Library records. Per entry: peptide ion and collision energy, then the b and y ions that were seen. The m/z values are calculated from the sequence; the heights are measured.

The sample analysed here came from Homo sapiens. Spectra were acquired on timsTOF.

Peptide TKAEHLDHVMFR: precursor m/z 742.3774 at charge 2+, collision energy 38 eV
(322.187,96.39) y2
(430.230,60.35) b4
(552.296,78.37) y4
(567.289,64.84) b5
(680.373,93.70) b6
(689.355,34.23) y5
(795.400,24.33) b7
(804.382,47.75) y6
(917.466,34.23) y7
(932.458,100.00) b8
(1031.527,69.38) b9
(1183.568,54.05) y9

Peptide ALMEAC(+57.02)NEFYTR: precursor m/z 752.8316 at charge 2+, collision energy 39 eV
(276.167,69.43) y2
(316.169,73.14) b3
(439.230,91.65) y3
(445.212,70.36) b4
(516.249,100.00) b5
(586.298,93.51) y4
(715.341,62.06) y5
(829.384,94.43) y6
(919.365,40.75) b8
(989.415,19.45) y7
(1060.452,46.29) y8
(1189.494,24.07) y9
(1320.535,59.28) y10

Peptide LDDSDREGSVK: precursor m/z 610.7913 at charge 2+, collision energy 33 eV
(390.235,40.99) y4
(431.177,100.00) b4
(546.204,81.01) b5
(790.405,35.01) y7
(877.437,56.01) y8
(975.401,54.00) b9
(992.464,11.00) y9
(1074.470,25.00) b10
(1107.491,45.00) y10

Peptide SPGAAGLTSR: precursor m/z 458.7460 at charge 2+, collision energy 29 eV
(363.199,36.13) y3
(384.188,44.04) b5
(476.283,45.83) y4
(533.304,65.19) y5
(604.341,71.39) y6
(675.378,100.00) y7
(732.400,20.70) y8
(829.453,34.35) y9

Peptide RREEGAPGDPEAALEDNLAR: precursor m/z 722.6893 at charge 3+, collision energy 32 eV
(350.180,52.69) b6++
(415.722,96.19) y7++
(473.283,21.37) y4
(484.731,100.00) b9++
(533.257,50.39) b10++
(571.295,41.99) b4
(588.310,38.94) y5
(597.779,30.54) b11++
(599.807,56.49) y11++
(633.297,82.42) b12++
(668.816,64.11) b13++
(717.353,66.41) y6
(725.358,58.79) b14++
(830.437,28.25) y7
(901.474,22.90) y8
(904.414,22.90) b17++
(972.511,33.59) y9
(1198.606,28.25) y11